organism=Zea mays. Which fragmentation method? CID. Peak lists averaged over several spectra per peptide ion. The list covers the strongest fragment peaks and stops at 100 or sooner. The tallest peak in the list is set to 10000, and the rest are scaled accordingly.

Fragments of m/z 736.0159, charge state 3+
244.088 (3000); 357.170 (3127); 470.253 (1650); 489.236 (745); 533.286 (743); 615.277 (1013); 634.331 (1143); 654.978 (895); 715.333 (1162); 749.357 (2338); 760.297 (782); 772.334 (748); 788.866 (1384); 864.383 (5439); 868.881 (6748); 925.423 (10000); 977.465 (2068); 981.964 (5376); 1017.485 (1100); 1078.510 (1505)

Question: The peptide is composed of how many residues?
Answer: Peptide length = 20 residues.

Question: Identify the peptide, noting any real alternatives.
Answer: DGALIC(cam)FHDVTLDDTTDVAK 99%

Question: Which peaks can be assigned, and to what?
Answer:
  533.286 y5
  634.331 y6 +T
  749.357 y7 +D
  864.383 y8 +D
  977.465 y9 +L
  489.236 y9(2+)
  1078.510 y10 +T
  715.333 y13(2+) +HDV
  788.866 y14(2+) +F
  868.881 y15(2+) +C(cam)
  925.423 y16(2+) +I
  981.964 y17(2+) +L
  654.978 y17(3+)
  1017.485 y18(2+) +A
  244.088 b3 +DGA
  357.170 b4 +L
  470.253 b5 +I
  615.277 b11(2+)